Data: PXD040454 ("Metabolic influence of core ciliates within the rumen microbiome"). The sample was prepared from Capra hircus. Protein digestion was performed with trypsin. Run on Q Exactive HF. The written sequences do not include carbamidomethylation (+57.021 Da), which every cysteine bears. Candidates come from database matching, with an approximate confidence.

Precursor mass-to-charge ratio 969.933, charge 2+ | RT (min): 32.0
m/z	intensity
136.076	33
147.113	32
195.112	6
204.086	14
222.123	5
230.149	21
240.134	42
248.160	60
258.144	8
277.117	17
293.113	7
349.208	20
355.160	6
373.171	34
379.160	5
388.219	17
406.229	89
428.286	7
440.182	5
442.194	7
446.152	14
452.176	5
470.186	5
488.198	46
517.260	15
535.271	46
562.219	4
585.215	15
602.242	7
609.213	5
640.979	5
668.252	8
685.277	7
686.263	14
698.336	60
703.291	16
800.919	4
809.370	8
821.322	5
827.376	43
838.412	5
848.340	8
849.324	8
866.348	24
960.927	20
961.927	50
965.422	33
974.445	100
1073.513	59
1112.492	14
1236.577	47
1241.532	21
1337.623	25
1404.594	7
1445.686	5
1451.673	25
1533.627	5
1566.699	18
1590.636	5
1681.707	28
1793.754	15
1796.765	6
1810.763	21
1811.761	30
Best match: KEDDNTYVFEYEGTTK
Estimated probability: 99%
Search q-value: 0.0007
Protein: Lipocalin/cytosolic fatty-acid binding domain-containing protein (A0A452DPA8)
Protein positions: 88-103
Taxon: Capra hircus
Neutral mass: 1937.851 Da
Identified fragments: 136.076 [immonium Y], 147.113 [y1], 230.149 [a2], 240.134 [b2-H2O], 248.160 [y2], 258.144 [b2], 277.117 [int FE], 293.113 [int EY], 349.208 [y3], 355.160 [b3-H2O], 373.171 [b3], 379.160 [int NTY], 388.219 [y4-H2O], 406.229 [y4], 440.182 [int FEY], 446.152 [int DDNT], 470.186 [b4-H2O], 488.198 [b4], 517.260 [y5-H2O], 535.271 [y5], 585.215 [b5-NH3], 602.242 [b5], 685.277 [b6-H2O], 686.263 [b6-NH3], 698.336 [y6], 703.291 [b6], 809.370 [y7-H2O], 827.376 [y7], 848.340 [b7-H2O], 849.324 [b7-NH3], 866.348 [b7], 960.927 [parent-H2O++], 965.422 [b8], 974.445 [y8], 1073.513 [y9], 1112.492 [b9], 1236.577 [y10], 1241.532 [b10], 1337.623 [y11], 1404.594 [b11], 1451.673 [y12], 1533.627 [b12], 1566.699 [y13], 1681.707 [y14], 1810.763 [y15], 1811.761 [y15 iso1]